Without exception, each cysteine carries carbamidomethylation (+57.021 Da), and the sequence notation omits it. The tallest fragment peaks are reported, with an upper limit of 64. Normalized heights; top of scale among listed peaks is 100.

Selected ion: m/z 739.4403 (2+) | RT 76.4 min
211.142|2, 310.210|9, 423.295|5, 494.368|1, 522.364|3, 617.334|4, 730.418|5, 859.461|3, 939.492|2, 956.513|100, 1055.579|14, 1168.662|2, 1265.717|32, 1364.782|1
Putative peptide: IVPLVPELSLQNR (0.99)
Mods: none
Chemical formula: C67H116N18O19
Monoisotopic mass: 1476.8664 Da
Error: -0.2 ppm
Matched intensity: 100%
Backbone bonds with an ion: 8 of 12
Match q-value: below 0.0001
Peak identities:
ion	m/z
y8	956.513
y11	1265.717
y9	1055.579
b3	310.210
b4	423.295
y6	730.418
y5	617.334
b5	522.364
y7	859.461
int. PL	211.142
y8-17	939.492
y10	1168.662
y12	1364.782
a5	494.368

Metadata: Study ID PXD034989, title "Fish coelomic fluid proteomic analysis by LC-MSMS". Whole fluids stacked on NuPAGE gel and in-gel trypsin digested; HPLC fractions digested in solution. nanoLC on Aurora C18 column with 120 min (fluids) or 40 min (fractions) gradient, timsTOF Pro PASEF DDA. The sample was digested using trypsin. Run on timsTOF Pro.